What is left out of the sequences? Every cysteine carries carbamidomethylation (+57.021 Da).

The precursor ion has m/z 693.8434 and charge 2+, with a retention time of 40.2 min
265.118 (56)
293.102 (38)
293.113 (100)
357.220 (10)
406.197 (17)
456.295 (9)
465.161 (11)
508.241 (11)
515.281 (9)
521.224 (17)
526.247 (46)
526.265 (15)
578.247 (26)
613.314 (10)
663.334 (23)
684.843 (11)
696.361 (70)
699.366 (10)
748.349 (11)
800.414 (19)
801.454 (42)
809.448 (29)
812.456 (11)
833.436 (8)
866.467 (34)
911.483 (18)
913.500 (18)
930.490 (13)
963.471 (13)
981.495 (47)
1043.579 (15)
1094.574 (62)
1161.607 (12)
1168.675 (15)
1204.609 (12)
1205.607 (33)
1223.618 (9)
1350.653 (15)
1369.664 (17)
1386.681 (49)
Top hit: YELDGLGLKDTY (99%)
Modified residues: none; Theoretical neutral mass: 1385.6715 Da; Error: +0.6 ppm; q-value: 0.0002; Source protein: TonB-dependent receptor (CCNA_00210, A0A0H3C4Q2); Position in protein: 749-760; Protein's organism: Caulobacter vibrioides; Neutral mass: 1385.672 Da
Assigned peaks:
m/z 526.25: y4
m/z 696.36: y6
m/z 809.45: y7
m/z 866.47: y8
m/z 981.50: y9
m/z 1094.57: y10
m/z 1223.62: y11
m/z 293.11: b2
m/z 406.20: b3
m/z 521.22: b4
m/z 578.25: b5
m/z 748.35: b7
m/z 1205.61: b11
m/z 508.24: y4-18
m/z 963.47: y9-18
m/z 265.12: a2
m/z 684.84: precursor-18^2+
m/z 1386.68: precursor

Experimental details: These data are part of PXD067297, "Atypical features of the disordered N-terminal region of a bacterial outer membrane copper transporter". Source organism: Caulobacter vibrioides NA1000. Experimental condition: strain: NA1000; medium: PYE. Peptides were generated by digestion with trypsin. Mass spectrometer used: timsTOF Pro.